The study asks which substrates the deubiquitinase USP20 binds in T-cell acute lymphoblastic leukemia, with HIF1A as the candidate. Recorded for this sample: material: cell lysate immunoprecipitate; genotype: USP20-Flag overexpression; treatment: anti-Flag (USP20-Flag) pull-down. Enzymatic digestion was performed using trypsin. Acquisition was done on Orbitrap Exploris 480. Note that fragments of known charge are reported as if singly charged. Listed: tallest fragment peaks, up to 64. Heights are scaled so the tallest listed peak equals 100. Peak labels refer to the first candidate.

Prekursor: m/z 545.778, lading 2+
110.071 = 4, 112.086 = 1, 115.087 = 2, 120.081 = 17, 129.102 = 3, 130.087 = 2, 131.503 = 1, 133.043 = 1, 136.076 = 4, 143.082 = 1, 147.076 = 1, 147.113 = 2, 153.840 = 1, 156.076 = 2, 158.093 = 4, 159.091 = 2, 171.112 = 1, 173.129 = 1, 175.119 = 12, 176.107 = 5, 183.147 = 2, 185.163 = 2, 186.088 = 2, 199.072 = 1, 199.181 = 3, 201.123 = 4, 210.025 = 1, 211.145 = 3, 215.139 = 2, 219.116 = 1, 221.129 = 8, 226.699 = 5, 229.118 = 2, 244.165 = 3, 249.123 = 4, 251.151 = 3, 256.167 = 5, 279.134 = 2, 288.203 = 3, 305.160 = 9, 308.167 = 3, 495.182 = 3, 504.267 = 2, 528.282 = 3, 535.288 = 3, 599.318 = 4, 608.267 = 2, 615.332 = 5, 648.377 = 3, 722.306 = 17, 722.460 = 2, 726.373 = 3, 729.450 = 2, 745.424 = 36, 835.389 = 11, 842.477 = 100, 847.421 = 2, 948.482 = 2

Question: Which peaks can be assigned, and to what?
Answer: imm(R-NH3) 112.086 | a2 115.087 | imm(C(cam)) 133.043 | b2 143.082 | y1-NH3 158.093 | y1 175.119 | b3 256.167 | y3 495.182 | y4 608.267 | y5 722.306 | y6 835.389 | y7 948.482

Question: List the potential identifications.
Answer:
1. AALINLC[+57.0215]C[+57.0215]R (very high)

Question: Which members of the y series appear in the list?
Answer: y1, y3, y4, y5, y6 and y7.

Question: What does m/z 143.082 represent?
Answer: m/z 143.082, ion b2, the first 2 residues (AA), charge 1+.

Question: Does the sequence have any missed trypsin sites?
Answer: No.

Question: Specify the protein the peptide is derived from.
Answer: Leucine-rich PPR motif-containing protein, mitochondrial (LRPPRC, P42704), residues 715 to 723.